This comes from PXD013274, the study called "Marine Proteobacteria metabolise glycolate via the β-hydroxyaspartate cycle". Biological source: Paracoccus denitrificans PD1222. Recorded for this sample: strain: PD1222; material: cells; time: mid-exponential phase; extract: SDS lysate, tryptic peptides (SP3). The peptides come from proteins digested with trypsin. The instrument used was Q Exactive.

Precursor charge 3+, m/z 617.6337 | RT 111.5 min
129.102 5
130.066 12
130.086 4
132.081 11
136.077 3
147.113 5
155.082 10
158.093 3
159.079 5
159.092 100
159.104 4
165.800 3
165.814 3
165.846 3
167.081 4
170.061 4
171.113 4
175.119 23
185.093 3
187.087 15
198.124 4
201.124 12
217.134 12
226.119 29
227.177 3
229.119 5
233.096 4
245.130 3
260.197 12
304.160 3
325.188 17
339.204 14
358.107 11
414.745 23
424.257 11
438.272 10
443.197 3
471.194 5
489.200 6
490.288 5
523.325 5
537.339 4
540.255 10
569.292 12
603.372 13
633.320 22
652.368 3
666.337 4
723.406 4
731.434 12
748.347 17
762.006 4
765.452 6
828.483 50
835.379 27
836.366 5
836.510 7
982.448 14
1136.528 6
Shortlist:
1) EMDLILGPFSDSELER (prob. 0.99)
Elemental formula: C80H127N19O29S
Calculated mass: 1849.8768 Da
Matched intensity: 23%
Cleavages seen: 9 of 15
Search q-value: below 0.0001
From protein: FAD assembly factor SdhE (Pden_0937, A1B0K4)
Organism: Paracoccus denitrificans
Stretches of unproven order: E1-L4, S12-L14
Assignments: {"158.093": "y1-NH3", "175.119": "y1", "233.096": "a2", "304.160": "y2", "358.107": "b3-H2O", "471.194": "b4-H2O", "489.200": "b4", "540.255": "y9++", "633.320": "y5", "748.347": "y6", "835.379": "y7", "982.448": "y8", "1136.528": "y10"}
Likely co-fragmented peptide: LPQVVVEAWPQITEIK, charge 3, m/z 617.35; its peaks: y1 147.113, y2 260.197, b3 339.204, b4 438.272, y4 490.288, b5 537.339, y5 603.372, y6 731.434, b7 765.452, y7 828.483